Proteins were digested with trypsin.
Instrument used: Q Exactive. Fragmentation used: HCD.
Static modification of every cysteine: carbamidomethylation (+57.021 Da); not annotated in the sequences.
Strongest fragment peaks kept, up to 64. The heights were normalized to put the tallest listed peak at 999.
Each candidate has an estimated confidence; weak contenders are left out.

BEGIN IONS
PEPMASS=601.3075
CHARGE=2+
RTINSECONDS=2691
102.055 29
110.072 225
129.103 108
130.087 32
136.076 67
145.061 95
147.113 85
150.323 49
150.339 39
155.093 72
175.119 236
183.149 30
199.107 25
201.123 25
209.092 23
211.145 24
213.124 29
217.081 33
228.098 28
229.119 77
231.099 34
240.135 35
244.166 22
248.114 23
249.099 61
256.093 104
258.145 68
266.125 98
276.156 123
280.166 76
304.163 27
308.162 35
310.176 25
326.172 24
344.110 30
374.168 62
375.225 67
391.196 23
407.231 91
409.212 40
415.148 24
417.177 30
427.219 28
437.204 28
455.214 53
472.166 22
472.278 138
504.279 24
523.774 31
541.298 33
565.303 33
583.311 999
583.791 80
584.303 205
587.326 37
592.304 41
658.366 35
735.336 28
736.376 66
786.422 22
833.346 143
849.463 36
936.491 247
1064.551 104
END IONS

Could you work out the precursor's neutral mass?
1200.600 Da, where the mass equals 2 times (m/z − 1.00728).

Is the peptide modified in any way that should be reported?
No modifications to list.

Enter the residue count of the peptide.
The peptide has 11 residues.

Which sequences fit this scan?
HQSLGGQYGVR (0.99)

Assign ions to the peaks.
m/z 936.491: y9
m/z 175.119: y1
m/z 110.072: imm(H)
m/z 1064.551: y10
m/z 266.125: b2
m/z 258.145: int SLG
m/z 136.076: imm(Y)
m/z 736.376: y7
m/z 249.099: b2-NH3
m/z 592.304: precursor-H2O^2
m/z 849.463: y8
m/z 240.135: int SLG-H2O
m/z 523.774: y10-H2O^2
m/z 248.114: b2-H2O

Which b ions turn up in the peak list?
b2.

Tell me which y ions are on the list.
y1, y7, y8, y9 and y10.

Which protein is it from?
Protein disulfide-isomerase A6 (PDIA6, A0A8V0XGH4, Gallus gallus), residues 91 to 101 (other genes whose proteins hold it: 1).

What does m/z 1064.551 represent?
Ion: y10. m/z: 1064.551. Corresponds to the last 10 residues (QSLGGQYGVR), charge 1+.